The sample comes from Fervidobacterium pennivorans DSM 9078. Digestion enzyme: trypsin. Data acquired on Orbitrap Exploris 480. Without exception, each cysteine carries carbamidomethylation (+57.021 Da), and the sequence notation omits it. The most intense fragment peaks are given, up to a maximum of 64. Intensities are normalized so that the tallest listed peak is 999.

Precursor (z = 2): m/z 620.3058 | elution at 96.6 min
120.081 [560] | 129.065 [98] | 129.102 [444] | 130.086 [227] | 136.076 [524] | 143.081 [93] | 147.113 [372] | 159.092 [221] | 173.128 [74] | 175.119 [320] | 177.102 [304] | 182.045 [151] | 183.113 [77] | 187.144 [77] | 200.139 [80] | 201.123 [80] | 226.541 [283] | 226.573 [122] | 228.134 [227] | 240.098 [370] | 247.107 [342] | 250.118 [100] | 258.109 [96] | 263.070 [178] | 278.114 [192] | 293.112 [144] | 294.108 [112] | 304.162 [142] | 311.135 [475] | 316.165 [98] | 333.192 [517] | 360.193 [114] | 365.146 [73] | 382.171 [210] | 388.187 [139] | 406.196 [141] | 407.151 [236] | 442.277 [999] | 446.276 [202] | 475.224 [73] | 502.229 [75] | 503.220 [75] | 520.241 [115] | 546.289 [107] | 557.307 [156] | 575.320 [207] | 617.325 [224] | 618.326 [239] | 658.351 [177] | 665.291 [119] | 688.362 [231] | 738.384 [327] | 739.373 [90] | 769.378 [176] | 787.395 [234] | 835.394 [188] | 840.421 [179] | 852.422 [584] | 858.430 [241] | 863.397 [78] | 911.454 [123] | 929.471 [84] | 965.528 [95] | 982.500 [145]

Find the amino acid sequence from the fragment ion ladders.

The precursor m/z of 620.3058 at charge 2+ translates to a neutral mass of 1238.597 Da.

In the y series, reading runs from the C-terminus and begins at water plus a proton (19.018):
y1 147.113: +128.095 = K
y2 333.192: +186.079 = W
y3 446.276: +113.084 = L/I
y4 575.320: +129.044 = E
y5 738.384: +163.064 = Y
y6 852.422: +114.038 = N
The gap from the last y ion to the whole peptide (MH+) is 387.18, which corresponds to residues not identified by this step

In the b series, reading runs from the N-terminus and begins at a proton (1.007):
b(n) 388.187: +387.180 = residues not identified by this step
b(n) 502.229: +114.042 = N
b(n) 665.291: +163.062 = Y

These singly charged ions give only part of the sequence: [387.180]NYELWK. L is written for L/I.

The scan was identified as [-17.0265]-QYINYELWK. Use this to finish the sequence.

387.180 Da is [-17.0265]-QYI, whose residues add up to 387.179.
Total: 1238.597 Da calculated, 1238.597 Da from the precursor.

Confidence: secure
Matched peaks: 852.422 y6; 136.076 imm Y; 333.192 y2; 129.102 y1-H2O; 147.113 y1; 247.107 a2; 738.384 y5; 130.086 y1-NH3; 159.092 imm W; 575.320 y4; 446.276 y3; 835.394 y6-NH3; 557.307 y4-H2O; 406.196 int(YEL); 388.187 b3; 665.291 b5; 520.241 int(INYE); 360.193 a3; 316.165 y2-NH3; 502.229 b4